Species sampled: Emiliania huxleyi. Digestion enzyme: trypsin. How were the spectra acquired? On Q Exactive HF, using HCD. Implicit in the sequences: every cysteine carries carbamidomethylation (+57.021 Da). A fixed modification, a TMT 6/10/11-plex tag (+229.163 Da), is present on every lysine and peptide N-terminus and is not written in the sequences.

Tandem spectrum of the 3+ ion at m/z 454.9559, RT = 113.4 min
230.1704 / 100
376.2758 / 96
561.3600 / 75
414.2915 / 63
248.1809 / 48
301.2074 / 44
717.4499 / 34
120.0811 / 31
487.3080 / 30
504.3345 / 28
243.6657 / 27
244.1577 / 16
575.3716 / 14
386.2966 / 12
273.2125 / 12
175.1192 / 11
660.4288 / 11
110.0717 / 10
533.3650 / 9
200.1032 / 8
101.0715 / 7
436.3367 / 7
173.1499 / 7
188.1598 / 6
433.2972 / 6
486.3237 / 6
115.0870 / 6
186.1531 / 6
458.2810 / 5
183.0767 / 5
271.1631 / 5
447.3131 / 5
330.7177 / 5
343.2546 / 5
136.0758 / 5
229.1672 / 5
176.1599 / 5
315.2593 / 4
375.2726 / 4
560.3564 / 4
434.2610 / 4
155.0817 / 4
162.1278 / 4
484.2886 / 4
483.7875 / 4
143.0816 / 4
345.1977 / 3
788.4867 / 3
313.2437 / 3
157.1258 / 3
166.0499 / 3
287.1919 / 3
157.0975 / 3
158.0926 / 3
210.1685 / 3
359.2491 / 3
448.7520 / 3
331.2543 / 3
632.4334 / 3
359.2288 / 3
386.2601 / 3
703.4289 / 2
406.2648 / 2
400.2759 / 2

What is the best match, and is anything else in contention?
AIFVGAAQK
Posterior probability: 99%
Other candidates: n/a

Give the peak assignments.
[(230.17, "tag ion"), (376.28, "y1"), (561.36, "b3"), (414.29, "b2"), (301.21, "b1"), (717.45, "b5"), (120.08, "immonium F"), (487.31, "y2-NH3"), (504.33, "y2"), (244.16, "y2-NH3++"), (575.37, "y3"), (386.30, "a2"), (273.21, "a1"), (660.43, "b4"), (533.37, "a3"), (200.10, "int AQ"), (101.07, "immonium Q"), (486.32, "y2-H2O"), (115.09, "int AA-CO"), (143.08, "int AA"), (788.49, "b6"), (157.10, "int VG"), (359.25, "y1-NH3"), (632.43, "a4"), (703.43, "y5")]

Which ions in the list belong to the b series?
b1, b2, b3, b4, b5 and b6.

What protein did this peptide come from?
Polyadenylate-binding protein (PABP1, R1DHZ4), residues 256 to 264; number of other genes with the same peptide: 1.